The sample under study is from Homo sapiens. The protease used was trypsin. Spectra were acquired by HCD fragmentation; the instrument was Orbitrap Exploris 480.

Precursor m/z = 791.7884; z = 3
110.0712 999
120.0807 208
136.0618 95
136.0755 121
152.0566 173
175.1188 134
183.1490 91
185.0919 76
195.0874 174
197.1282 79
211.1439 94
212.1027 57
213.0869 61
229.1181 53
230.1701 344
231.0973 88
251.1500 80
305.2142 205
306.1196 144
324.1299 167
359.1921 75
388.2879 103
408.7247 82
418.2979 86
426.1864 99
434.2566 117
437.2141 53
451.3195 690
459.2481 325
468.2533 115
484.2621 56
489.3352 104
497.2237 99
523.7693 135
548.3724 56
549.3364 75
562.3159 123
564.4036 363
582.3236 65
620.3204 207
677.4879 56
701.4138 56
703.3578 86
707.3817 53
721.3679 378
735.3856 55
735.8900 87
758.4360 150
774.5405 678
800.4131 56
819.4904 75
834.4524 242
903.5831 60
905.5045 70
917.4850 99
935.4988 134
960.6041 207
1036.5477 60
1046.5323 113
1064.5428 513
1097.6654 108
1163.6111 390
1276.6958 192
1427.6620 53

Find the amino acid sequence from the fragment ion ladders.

Taking the precursor at m/z 791.7884 with its charge of 3+, we get a neutral mass of 2372.343 Da.

y ladder from the C-terminus, baseline water + proton = 19.018:
y1 451.3195: +432.3017 = K(+304.21)
y2 564.4036: +113.0841 = L/I
y3 677.4879: +113.0843 = L/I
y4 774.5405: +97.0526 = P
y5 903.5831: +129.0426 = E
y6 960.6041: +57.0210 = G
y7 1097.6654: +137.0613 = H
Mass difference, last y ion to MH+: 1275.69 = unidentified residues

Series: b; read from: N-terminus; start: a proton (1.007):
b1 434.2566: +433.2493 = E with the terminal +304.21
b? 620.3204: +186.0638 = possibly W, or A + D, or E + G (order not shown)
b? 721.3679: +101.0475 = T
b? 834.4524: +113.0845 = L/I
b? 935.4988: +101.0464 = T
b? 1064.5428: +129.0440 = E
b? 1163.6111: +99.0683 = V
b? 1276.6958: +113.0847 = L/I

These singly charged ions give only part of the sequence: (+304.21)-E<186.0638>TLTEVLHGEPLLK(+304.21). Each L may be isoleucine.

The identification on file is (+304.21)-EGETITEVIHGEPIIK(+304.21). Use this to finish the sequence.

186.0638 = GE (calculated 186.064)
The peptide's calculated mass is 2372.345 Da.

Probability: 0.99
Fragment assignments: y1 at 451.3195, y2 at 564.4036, y3 at 677.4879, y4 at 774.5405, y5 at 903.5831, y6 at 960.6041, y7 at 1097.6654, y7^2 at 549.3364, b1 at 434.2566, b3 at 620.3204, b4 at 721.3679, b5 at 834.4524, b6 at 935.4988, b7 at 1064.5428, b8 at 1163.6111, b9 at 1276.6958, b10^2 at 707.3817, b11^2 at 735.8900, b12^2 at 800.4131, b4-H2O at 703.3578, b6-H2O at 917.4850, b7-H2O at 1046.5323, a7 at 1036.5477, internal PI-CO at 183.1490, internal HG at 195.0874, internal PI at 211.1439, internal ET-H2O at 213.0869, internal EV at 229.1181, internal ET at 231.0973, internal IH at 251.1500, internal HGE-H2O at 306.1196, internal HGE at 324.1299, internal IHGE at 437.2141, H immonium at 110.0712, whole tag at 305.2142